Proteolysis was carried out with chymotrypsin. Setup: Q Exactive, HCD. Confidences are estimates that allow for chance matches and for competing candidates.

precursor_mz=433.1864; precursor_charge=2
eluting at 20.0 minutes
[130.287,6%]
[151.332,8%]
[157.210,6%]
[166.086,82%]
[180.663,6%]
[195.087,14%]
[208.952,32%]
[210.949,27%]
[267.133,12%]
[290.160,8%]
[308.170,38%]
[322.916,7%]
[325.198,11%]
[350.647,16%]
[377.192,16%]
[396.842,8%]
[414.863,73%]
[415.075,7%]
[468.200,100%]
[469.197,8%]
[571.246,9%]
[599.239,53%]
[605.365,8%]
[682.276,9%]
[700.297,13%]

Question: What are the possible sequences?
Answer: HGIC[+57.0215]MTF
Estimated probability: 99%
Alternative assignments: nothing close

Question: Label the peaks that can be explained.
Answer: b(4) 468.20, y(1) 166.09, b(5) 599.24, b(3) 308.17, b(6)^2 350.65, b(2) 195.09, y(2) 267.13, b(6)-18 682.28, a(5) 571.25, b(3)-18 290.16

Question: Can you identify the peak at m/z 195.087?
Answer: At m/z 195.087: b(2), corresponding to the first 2 residues (HG), charge 1+.

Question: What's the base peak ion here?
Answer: m/z 468.200 is due to b(4), that is, the first 4 residues (HGIC), charge 1+.

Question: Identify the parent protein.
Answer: Stanniocalcin-2 (Stc2, O88452), residues 82 to 88.

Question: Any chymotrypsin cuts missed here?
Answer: There are none.